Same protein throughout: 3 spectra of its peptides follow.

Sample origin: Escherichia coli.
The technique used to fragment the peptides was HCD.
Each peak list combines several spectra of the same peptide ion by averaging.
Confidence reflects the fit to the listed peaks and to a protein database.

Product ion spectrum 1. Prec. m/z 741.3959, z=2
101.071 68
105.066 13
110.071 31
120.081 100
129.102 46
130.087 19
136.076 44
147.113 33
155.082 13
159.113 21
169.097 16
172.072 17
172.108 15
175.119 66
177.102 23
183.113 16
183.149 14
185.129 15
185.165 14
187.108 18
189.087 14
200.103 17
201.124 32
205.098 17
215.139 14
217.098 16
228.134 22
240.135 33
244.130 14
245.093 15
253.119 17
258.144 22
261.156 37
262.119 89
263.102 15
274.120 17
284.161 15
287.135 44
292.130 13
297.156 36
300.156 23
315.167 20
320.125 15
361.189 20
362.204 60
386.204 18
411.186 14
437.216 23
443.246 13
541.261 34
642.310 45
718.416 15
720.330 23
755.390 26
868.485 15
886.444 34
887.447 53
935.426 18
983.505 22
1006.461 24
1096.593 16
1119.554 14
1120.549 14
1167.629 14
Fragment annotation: 147.11 y1, 261.16 y2, 362.20 y3, 541.26 y4, 642.31 y5, 755.39 y6, 868.49 y7, 983.51 y8, 1096.59 y9, 1167.63 y10, 187.11 b2, 315.17 b3, 386.20 b4, 129.10 y1-H2O, 130.09 y1-NH3, 244.13 y2-NH3, 169.10 b2-H2O, 297.16 b3-H2O, 159.11 a2, 287.14 int. SQA, 300.16 int. ALD, 443.25 int. DILT, 101.07 imm(Q), 136.08 imm(Y)
Leading candidate: VSQALDILTY(+15.99)TNK
Posterior probability: 99%

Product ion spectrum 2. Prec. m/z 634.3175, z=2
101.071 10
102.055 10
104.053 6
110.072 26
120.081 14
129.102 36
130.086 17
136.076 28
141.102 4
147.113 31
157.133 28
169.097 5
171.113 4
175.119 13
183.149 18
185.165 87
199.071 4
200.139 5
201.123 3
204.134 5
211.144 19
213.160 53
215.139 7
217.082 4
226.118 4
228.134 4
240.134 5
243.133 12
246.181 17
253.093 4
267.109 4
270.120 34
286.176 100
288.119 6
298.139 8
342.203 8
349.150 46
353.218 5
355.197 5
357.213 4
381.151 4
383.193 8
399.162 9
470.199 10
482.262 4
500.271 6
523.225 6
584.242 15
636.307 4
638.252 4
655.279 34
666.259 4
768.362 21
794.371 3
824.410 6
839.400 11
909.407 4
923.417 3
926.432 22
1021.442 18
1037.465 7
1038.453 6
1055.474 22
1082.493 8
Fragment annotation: 270.12 y2, 399.16 y3, 470.20 y4, 584.24 y5, 655.28 y6, 768.36 y7, 839.40 y8, 926.43 y9, 1055.47 y10, 213.16 b2, 342.20 b3, 500.27 b5, 253.09 y2-NH3, 381.15 y3-H2O, 638.25 y6-NH3, 909.41 y9-NH3, 1037.47 y10-H2O, 1038.45 y10-NH3, 482.26 b5-H2O, 185.17 a2, 199.07 int. ES-H2O, 215.14 int. LE-CO, 217.08 int. ES, 243.13 int. LE, 267.11 int. EH, 288.12 int. ESA, 102.06 imm(E), 110.07 imm(H)
Leading candidate: VLESAIANAEHN
Posterior probability: 99%

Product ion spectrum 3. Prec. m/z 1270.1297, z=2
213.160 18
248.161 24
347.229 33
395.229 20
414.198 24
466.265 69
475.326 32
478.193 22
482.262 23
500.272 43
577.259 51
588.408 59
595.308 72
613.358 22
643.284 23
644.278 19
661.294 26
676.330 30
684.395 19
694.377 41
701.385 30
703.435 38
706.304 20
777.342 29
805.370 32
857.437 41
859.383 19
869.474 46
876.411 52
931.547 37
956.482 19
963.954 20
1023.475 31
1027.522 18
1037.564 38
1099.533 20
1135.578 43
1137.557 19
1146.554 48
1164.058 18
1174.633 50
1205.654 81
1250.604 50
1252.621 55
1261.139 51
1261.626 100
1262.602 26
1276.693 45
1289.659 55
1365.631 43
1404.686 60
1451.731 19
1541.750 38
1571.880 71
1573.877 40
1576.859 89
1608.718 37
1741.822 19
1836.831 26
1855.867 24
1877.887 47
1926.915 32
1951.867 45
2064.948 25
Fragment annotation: 248.16 y2, 347.23 y3, 475.33 y4, 588.41 y5, 703.44 y6, 931.55 y8, 1174.63 y11, 1289.66 y12, 1404.69 y13, 1541.75 y14, 1741.82 y16, 1855.87 y17, 1926.92 y18, 963.95 y18++, 1099.53 y21++, 1164.06 y22++, 213.16 b2, 500.27 b5, 613.36 b6, 684.40 b7, 869.47 b9, 1135.58 b11, 1250.60 b12, 1365.63 b13, 1608.72 b16, 1836.83 b18, 1951.87 b19, 2064.95 b20, 1146.55 b22++, 482.26 b5-H2O, 1137.56 b22-H2O++, 1261.14 prec-H2O++, 1261.63 prec-NH3++
Leading candidate: VLESAIANAEHN(+0.98)DGADIDDLKVTK
Posterior probability: 99%

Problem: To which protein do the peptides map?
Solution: Large ribosomal subunit protein uL22 (rplV, P61175).

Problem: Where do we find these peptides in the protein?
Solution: VSQALDILTYTNK (29-41), VLESAIANAEHN (50-61), VLESAIANAEHNDGADIDDLKVTK (50-73).

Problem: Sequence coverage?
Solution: Together they cover 37 out of 110 residues (34%).